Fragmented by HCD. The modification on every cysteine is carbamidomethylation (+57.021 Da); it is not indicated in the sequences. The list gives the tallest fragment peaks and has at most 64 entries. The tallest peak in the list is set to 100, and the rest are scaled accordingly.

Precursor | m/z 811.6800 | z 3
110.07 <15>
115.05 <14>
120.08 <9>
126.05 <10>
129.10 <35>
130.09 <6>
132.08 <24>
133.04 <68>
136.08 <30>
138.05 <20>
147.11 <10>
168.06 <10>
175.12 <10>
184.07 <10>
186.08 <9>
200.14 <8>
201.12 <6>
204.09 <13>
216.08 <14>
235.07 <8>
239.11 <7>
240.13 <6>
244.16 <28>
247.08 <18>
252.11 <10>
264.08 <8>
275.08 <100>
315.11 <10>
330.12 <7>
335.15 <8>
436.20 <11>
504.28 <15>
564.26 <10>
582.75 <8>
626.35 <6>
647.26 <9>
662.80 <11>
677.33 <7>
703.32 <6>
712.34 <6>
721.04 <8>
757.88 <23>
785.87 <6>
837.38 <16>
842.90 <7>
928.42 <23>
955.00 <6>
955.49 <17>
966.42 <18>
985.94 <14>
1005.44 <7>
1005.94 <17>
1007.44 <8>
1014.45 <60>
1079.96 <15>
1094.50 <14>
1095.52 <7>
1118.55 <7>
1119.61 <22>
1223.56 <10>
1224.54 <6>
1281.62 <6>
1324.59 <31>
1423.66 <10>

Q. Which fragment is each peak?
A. 115.05 is b2, 120.08 is imm(F), 133.04 is imm(C(cam)), 175.12 is y1, 201.12 is internal VT, 247.08 is a3, 275.08 is b3, 335.15 is y2, 436.20 is y3, 564.26 is y4, 662.80 is y10^2, 677.33 is y5, 703.32 is y11-H2O^2, 712.34 is y11^2, 785.87 is y12^2, 837.38 is y6, 842.90 is y13^2, 928.42 is y15^2, 966.42 is y7, 985.94 is y16^2, 1005.44 is y17-H2O^2, 1005.94 is y17-NH3^2, 1014.45 is y17^2, 1079.96 is y18^2, 1094.50 is y8, 1223.56 is y9, 1324.59 is y10, 1423.66 is y11

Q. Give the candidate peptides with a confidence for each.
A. GGCMGN(+0.98)GNNFVTEKECLQTCR
Certainty: 90%

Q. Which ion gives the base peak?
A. The m/z 275.08 peak is b3, meaning the first 3 residues (GGC), charge 1+.

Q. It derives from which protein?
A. Protein AMBP (AMBP, P02760), residues 262 to 282.

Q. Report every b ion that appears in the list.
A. b2 and b3.